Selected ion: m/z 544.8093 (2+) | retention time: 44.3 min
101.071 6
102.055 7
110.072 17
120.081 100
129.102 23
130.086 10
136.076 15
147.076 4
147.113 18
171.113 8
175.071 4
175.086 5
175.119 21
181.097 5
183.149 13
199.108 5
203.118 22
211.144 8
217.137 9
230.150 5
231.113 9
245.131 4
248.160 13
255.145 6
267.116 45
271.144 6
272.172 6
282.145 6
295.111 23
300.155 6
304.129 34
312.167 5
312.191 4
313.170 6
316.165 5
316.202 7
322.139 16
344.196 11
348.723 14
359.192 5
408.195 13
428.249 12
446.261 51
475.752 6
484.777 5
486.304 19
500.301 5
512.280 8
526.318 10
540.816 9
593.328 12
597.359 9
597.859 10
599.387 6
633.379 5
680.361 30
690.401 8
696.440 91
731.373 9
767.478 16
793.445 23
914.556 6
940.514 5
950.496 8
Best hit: SSFAPITLPR, 99%
Elemental formula: C50H81N13O14; Theoretical neutral mass: 1087.6026 Da; Mass error: +1.3 ppm; Intensity explained: 38%; Bond coverage: 7 of 9; Precursor neutral mass: 1087.604 Da; Peptide ends: one end was not made by the enzyme
Marked peaks: 120.081 -> immonium F, 696.440 -> y_6, 304.129 -> b_3-H2O, 175.119 -> y_1, 486.304 -> y_4, 767.478 -> y_7, 322.139 -> b_3, 348.723 -> y_6 2+, 272.172 -> y_2, 255.145 -> y_2-NH3, 599.387 -> y_5, 316.165 -> int FAP, 147.076 -> a_2, 175.071 -> b_2, 312.191 -> int PIT

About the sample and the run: Cleavage enzyme: trypsin. Measured on Q Exactive HF-X.